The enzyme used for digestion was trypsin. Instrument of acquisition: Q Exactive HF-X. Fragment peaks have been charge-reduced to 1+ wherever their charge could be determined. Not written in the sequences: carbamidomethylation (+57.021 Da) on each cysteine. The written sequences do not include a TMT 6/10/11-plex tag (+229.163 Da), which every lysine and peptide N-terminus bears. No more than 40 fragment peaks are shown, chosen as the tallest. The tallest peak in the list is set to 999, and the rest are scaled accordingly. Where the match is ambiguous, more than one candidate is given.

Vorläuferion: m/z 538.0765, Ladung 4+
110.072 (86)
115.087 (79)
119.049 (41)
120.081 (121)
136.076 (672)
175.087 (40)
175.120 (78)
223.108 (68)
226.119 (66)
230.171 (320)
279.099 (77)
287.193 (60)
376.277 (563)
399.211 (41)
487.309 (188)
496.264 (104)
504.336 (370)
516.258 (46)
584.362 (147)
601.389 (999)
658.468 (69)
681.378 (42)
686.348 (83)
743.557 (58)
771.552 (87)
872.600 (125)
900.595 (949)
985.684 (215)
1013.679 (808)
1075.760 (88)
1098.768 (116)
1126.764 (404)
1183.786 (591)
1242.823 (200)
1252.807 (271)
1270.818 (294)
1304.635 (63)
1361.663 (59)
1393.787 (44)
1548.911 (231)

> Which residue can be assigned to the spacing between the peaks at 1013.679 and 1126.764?
The interval measures 113.085 and matches leucine or isoleucine (L/I), residue mass 113.084.

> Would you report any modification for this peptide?
The answer is no.

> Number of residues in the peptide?
It has 13 residues.

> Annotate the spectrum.
- 376.28: y1
- 504.34: y2
- 601.39: y3
- 658.47: b2
- 771.55: b3
- 900.60: b4
- 1013.68: b5
- 1126.76: b6
- 1183.79: b7
- 1270.82: b8
- 1548.91: b10
- 487.31: y2-NH3
- 584.36: y3-NH3
- 1252.81: b8-H2O
- 743.56: a3
- 872.60: a4
- 985.68: a5
- 1098.77: a6
- 1242.82: a8
- 226.12: PQ internal
- 279.10: YD internal
- 136.08: immonium Y
- 230.17: tag ion

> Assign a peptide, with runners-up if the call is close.
  AKIELLGSYDPQK, 99%

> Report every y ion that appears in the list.
y1, y2 and y3.

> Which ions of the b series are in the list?
b2, b3, b4, b5, b6, b7, b8 and b10.

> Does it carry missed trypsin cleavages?
The sequence shows 1: after K2.

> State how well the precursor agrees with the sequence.
The calculated m/z equals 538.0763; accordingly, the error equals +0.3 ppm.